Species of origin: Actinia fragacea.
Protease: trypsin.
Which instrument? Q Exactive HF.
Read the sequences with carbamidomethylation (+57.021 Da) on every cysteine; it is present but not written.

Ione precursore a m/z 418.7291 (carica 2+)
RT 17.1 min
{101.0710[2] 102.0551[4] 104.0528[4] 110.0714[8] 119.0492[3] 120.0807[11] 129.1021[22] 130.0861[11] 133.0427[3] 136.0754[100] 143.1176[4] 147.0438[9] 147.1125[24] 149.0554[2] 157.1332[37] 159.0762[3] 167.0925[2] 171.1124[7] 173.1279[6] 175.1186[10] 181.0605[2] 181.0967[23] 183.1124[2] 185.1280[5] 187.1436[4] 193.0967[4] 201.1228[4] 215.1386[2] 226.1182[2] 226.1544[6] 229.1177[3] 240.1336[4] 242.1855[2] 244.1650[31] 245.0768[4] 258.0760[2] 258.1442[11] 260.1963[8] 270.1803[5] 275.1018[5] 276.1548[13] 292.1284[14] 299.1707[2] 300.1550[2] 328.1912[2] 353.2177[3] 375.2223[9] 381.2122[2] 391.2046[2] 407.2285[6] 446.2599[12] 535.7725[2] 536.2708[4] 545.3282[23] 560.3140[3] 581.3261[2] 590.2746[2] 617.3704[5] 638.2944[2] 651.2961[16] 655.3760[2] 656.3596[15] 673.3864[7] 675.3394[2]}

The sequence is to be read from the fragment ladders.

At charge 2+, a precursor m/z of 418.7291 gives a neutral mass of 835.444 Da.

y ions, from the C-terminus, starting at water plus a proton (19.018):
y1 147.1125: +128.0947 = K
y2 276.1548: +129.0423 = E
y3 375.2223: +99.0675 = V
y4 446.2599: +71.0376 = A
y5 545.3282: +99.0683 = V
y6 673.3864: +128.0582 = Q
Gap between the last y ion and the whole peptide (MH+): 163.06 = Y

The match is YQVAVEK (calculated mass 835.444 Da).

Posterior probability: 99%
Annotated peaks:
136.0754,immonium Y
147.1125,y1
545.3282,y5
129.1021,y1-H2O
656.3596,y6-NH3
292.1284,b2
276.1548,y2
446.2599,y4
258.1442,y2-H2O
130.0861,y1-NH3
375.2223,y3
171.1124,int. VA
673.3864,y6
275.1018,b2-NH3
270.1803,int. VAV
201.1228,int. VE-CO
143.1176,int. VA-CO
102.0551,immonium E
229.1177,int. VE
328.1912,y6-H2O²⁺
299.1707,int. QVA
300.1550,int. AVE
655.3760,y6-H2O
101.0710,immonium Q